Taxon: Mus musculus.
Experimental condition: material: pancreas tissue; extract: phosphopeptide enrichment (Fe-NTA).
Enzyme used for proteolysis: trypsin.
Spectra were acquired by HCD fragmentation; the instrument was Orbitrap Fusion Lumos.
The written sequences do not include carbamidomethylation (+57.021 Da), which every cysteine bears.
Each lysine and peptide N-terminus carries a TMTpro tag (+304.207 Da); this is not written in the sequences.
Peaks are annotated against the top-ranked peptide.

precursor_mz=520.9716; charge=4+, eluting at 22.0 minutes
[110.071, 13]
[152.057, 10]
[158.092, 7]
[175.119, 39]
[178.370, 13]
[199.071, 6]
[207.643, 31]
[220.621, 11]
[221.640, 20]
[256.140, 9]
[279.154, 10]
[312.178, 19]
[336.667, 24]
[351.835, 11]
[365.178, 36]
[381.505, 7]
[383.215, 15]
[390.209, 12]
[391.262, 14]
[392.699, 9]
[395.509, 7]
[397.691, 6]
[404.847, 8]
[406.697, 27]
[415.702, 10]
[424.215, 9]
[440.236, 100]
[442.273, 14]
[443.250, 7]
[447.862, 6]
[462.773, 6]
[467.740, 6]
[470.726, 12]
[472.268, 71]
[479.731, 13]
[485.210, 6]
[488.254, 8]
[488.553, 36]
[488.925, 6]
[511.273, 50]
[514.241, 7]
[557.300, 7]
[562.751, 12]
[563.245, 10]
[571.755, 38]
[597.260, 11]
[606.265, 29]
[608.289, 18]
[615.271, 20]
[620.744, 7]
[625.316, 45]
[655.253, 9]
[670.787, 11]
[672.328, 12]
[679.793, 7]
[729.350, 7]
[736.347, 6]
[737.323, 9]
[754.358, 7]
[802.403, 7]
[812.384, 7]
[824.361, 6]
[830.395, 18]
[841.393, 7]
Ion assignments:
110.071: imm(H)
158.092: y1-NH3
175.119: y1
220.621: y4++
221.640: b1++
256.140: y5++
279.154: b2++
312.178: y2
336.667: b3++
365.178: b4++
383.215: y3
406.697: b5-H2O++
415.702: b5++
440.236: y4
442.273: b1
470.726: b6-H2O++
479.731: b6++
511.273: y5
514.241: b7-H3PO4++
557.300: b2
571.755: b8-H3PO4++
608.289: y6-NH3
615.271: b9-H3PO4++
620.744: b8++
625.316: y6
655.253: b9-H2O++
672.328: b3
679.793: b10-H3PO4++
729.350: b4
736.347: y7-H2O
754.358: y7
802.403: a5
812.384: b5-H2O
824.361: y8-NH3
830.395: b5
841.393: y8
Potential peptides:
#1 HDDGTQS[Phospho]DSENAGAHR (0.98)
PTMs: phosphorylation on S7 | Mass error: +0.2 ppm | Bonds covered: 14 of 15 | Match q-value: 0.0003 | Protein's organism: Mus musculus | Order not fixed by the main ion series: S7-D8